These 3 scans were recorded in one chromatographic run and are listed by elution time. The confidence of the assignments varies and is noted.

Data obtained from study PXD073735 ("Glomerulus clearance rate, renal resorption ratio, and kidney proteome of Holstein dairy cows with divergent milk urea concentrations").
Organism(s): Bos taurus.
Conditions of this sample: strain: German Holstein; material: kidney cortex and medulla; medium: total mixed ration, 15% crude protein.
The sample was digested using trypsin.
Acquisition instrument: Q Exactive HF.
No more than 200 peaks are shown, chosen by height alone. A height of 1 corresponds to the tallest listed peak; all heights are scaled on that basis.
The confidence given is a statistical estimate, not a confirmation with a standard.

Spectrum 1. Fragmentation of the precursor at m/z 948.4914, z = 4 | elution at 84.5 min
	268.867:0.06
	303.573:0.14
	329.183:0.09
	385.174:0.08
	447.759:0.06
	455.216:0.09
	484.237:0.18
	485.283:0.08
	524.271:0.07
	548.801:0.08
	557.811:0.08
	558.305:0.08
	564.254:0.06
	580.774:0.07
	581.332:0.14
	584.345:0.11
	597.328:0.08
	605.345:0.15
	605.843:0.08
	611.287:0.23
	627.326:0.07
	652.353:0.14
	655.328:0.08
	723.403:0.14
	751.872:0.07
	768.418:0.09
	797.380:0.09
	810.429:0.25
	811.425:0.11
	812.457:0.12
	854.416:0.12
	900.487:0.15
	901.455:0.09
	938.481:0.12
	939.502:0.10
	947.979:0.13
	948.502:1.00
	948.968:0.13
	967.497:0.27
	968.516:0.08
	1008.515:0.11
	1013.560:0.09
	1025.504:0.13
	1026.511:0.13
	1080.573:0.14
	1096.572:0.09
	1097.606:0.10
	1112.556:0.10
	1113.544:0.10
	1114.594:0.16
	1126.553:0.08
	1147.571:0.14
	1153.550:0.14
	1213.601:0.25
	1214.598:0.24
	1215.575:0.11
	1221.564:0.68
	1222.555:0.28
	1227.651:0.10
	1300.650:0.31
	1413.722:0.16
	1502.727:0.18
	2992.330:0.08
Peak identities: 581.332: y5, 652.353: y6, 655.328: y13-NH3²⁺, 723.403: y7, 810.429: y8, 938.481: y9, 947.979: p⁴⁺, 1008.515: y10-NH3, 1025.504: y10, 1026.511: b9, 1112.556: y11, 1213.601: y12, 1214.598: y12 13C
Rank 1: TFSFVM(+15.99)PSLVEEIPLDKDDLGLITSSQSAAYAISK isolated at M+2 [tentative]
Neutral mass: 3789.936 Da (M+2 peak)

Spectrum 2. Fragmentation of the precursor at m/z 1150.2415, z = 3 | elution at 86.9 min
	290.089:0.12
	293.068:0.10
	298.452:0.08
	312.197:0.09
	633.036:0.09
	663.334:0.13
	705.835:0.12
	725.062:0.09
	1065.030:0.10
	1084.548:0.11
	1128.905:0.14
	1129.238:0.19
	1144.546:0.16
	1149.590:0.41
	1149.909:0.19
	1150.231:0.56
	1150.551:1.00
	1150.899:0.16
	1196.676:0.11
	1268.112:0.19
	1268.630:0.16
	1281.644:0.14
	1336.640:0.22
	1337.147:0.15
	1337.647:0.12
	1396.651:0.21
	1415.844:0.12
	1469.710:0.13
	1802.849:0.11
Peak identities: 663.334: b6, 1149.909: p³⁺, 1196.676: b11, 1268.112: y24²⁺, 1281.644: y12, 1336.640: y25²⁺, 1337.147: y25²⁺ 13C, 1337.647: y25²⁺ 13C2, 1396.651: y13, 1469.710: y14-CH4SO
Rank 1: LSDLYALHGILTNAGDFLHDGFLSGAQIDM(+15.99)AR isolated at M+1 [tentative]
Neutral mass: 3447.703 Da (M+1 peak)

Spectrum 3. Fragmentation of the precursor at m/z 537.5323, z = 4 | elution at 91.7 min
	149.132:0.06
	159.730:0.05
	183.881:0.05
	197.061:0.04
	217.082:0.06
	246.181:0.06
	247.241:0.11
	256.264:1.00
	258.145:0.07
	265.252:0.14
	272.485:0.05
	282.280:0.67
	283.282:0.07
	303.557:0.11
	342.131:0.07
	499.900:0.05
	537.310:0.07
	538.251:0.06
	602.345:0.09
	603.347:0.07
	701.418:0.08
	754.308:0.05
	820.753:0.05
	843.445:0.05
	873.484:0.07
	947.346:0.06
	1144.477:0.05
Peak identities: 217.082: b2, 246.181: y2, 602.345: y5, 603.347: y5 13C, 701.418: y6
Rank 1: DTTPDELLSAVMTAVLQDVK isolated at M+1 [tentative]
Neutral mass: 2146.100 Da (M+1 peak)